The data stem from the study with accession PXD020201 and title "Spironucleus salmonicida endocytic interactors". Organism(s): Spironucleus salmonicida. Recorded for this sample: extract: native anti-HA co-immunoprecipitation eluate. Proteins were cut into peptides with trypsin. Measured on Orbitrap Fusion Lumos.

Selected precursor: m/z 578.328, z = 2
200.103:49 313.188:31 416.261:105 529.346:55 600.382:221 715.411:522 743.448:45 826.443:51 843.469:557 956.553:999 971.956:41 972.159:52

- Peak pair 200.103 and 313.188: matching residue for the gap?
  The distance between the peaks is 113.085, which fits the residue mass of leucine or isoleucine (L/I), 113.084.

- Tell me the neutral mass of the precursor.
  1154.641 Da = 2 × (m/z − 1.00728).

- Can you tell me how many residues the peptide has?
  A total of 10 residues.

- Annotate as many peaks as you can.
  {"416.26": "y3 +IQR", "529.35": "y4 +I", "600.38": "y5 +A", "715.41": "y6 +D", "843.47": "y7 +Q", "956.55": "y8 +L", "200.10": "b2 +AQ", "313.19": "b3 +L", "826.44": "y7-NH3"}

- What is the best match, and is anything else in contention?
  AQLQDAIIQR
Confidence: near certain, 99%

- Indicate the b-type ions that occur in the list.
  b2 and b3.

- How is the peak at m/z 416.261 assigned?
  The peak at m/z 416.261 is the ion y3, which here means the last 3 residues (IQR), charge 1+.

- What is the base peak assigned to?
  The ion y8 accounts for m/z 956.553: the last 8 residues (LQDAIIQR), charge 1+.